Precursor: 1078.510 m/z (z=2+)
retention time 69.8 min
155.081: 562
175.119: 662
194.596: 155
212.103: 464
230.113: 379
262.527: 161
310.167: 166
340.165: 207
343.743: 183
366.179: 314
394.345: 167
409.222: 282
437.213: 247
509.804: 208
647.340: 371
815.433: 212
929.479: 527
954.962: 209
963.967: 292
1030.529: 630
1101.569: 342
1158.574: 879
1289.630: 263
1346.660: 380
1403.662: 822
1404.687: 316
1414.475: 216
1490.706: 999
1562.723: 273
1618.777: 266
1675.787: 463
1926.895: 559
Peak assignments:
* 155.081 = internal-PG
* 175.119 = y1
* 212.103 = b2-H2O
* 230.113 = b2
* 366.179 = b4-H2O
* 437.213 = internal-PGPGGA
* 647.340 = y7
* 815.433 = y9
* 929.479 = y11
* 954.962 = y24-H2O²⁺
* 963.967 = y24²⁺
* 1030.529 = y12
* 1101.569 = y13
* 1158.574 = y14
* 1289.630 = y15
* 1346.660 = y16
* 1403.662 = y17
* 1490.706 = y18
* 1618.777 = y20
* 1675.787 = y21
* 1926.895 = y24
Potential peptides: {"TQPGPGGASGGMGATGGPASAGGSLR": 0.99}
PTMs: none
Chemical formula: C86H142N30O33S
Backbone bonds with an ion: 14 of 25
From protein: Spermatogenesis-associated protein 17 (CHLRE_11g482300v5, A0A2K3D8V0)
Protein positions: 272-297
Organism: Chlamydomonas reinhardtii
Stretches of unproven order: T1-Q2, P3-P5, G7-A8, P18-A19, S20-L25

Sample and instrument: The biological material was derived from Chlamydomonas reinhardtii. Recorded for this sample: strain: M32; genotype: wild type; material: isolated cilia. Enzyme used for proteolysis: trypsin. Tandem mass spectra were obtained on Q Exactive HF by means of HCD fragmentation.